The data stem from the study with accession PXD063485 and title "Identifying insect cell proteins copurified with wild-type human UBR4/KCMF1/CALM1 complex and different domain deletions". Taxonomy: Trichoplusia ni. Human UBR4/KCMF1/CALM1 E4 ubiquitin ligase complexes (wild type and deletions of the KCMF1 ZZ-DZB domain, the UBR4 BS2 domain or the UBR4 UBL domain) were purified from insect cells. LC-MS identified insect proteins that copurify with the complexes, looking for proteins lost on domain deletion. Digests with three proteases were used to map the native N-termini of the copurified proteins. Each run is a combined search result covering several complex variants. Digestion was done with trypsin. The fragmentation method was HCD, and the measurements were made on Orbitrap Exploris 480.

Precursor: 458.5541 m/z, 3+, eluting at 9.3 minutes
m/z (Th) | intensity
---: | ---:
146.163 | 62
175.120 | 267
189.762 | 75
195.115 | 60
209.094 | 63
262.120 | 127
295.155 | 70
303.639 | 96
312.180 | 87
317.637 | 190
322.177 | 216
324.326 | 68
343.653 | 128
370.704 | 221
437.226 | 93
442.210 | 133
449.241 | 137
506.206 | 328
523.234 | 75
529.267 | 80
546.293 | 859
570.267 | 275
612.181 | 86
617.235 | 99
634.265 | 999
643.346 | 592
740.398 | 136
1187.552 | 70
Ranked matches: {"M[Oxidation]RSDQPPPHHR": "very high"}
Chemical formula: C56H88N22O17S | Precursor mass error: -1.0 ppm | Share of listed intensity explained: 86% | Bond coverage: 7 of 10 | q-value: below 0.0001 | Taxon: Trichoplusia ni | Observed mass: 1372.640 Da | Order not fixed by the main ion series: M1-D4
Peak labels:
- b5+, 634.265
- y4+, 546.293
- y5+, 643.346
- b4+, 506.206
- b5-CH4SO+, 570.267
- y1+, 175.120
- y6++, 370.704
- y5++, 322.177
- b5++, 317.637
- y3+, 449.241
- y6+, 740.398
- b4-CH4SO+, 442.210
- b5-NH3+, 617.235
- precursor-CH4SO+++, 437.226
- y2+, 312.180
- y4-NH3+, 529.267
- b9-NH3++, 523.234
- y2-NH3+, 295.155
- internal-PP, 195.115